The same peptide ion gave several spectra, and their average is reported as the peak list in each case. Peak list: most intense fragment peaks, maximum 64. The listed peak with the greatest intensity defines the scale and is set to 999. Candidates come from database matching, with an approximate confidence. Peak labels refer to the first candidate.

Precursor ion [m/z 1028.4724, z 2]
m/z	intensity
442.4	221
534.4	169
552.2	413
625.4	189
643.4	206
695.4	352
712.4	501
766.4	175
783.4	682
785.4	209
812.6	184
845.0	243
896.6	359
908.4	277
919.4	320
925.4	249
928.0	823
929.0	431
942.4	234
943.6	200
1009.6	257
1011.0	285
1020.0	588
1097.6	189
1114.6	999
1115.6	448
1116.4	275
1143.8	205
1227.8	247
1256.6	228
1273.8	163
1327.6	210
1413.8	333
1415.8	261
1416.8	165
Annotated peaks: {"y5": 552.2, "y6 +C(cam)": 712.4, "y7 +A": 783.4, "y8 +I": 896.6, "y10 +SM": 1114.6, "y11 +I": 1227.8, "y12 +W": 1413.8, "y17(2+)": 928.0, "b7": 643.4, "b9 +WI": 942.4, "b12 +SMI": 1273.8, "y5-H2O": 534.4, "y6-NH3": 695.4, "y7-NH3": 766.4, "y10-NH3": 1097.6, "b7-H2O": 625.4, "b9-NH3": 925.4, "b12-NH3": 1256.6, "b13-NH3": 1327.6, "y10 M+1": 1115.6}
Proposed peptide: SNPAGTDWISMIAC(cam)PNGHK, 90%
Mods: carbamidomethylation on C14 | Molecular formula: C87H134N26O28S2 | Intensity explained: 64% | Backbone bonds with an ion: 8 of 18 | Residues the ladder does not order: S1-N2, P3-D7, S10-M11, P15-K19

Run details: The sample originates from Danio rerio. Precursors were fragmented using CID. Fragment tolerance: 0.5 m/z.